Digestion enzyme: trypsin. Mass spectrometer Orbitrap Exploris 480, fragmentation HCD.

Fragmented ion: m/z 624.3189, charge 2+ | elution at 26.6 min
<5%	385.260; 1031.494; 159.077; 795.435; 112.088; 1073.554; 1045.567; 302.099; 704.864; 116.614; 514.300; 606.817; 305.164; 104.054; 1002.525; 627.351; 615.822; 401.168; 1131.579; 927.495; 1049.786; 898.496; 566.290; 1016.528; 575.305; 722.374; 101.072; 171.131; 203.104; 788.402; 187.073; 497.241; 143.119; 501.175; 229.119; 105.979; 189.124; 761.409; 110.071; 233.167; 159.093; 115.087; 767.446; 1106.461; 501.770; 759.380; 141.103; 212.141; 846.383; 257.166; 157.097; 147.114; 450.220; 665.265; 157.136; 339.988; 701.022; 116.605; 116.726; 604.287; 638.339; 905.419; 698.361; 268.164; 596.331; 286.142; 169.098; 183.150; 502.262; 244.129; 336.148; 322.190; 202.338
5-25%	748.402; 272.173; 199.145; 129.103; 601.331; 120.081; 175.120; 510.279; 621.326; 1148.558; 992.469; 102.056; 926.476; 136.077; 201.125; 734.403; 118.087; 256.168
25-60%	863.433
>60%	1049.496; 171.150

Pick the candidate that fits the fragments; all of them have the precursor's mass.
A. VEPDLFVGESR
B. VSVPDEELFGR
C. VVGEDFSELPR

C. Ion matches (b and y): 3 for A, 3 for B and 12 for C.

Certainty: very high, 99%
Ions assigned: immonium E 102.056, immonium R-NH3 112.088, immonium F 120.081, VG-CO internal 129.103, VG internal 157.097, GE-CO internal 159.077, a(2) 171.150, y(1) 175.120, GE internal 187.073, b(2) 199.145, b(3) 256.168, y(2) 272.173, VGE internal 286.142, GED internal 302.099, y(3) 385.260, VGED internal 401.168, y(4) 514.300, y(5) 601.331, y(6) 748.402, y(7) 863.433, y(8) 992.469, y(9)-H2O 1031.494, y(9) 1049.496, y(10) 1148.558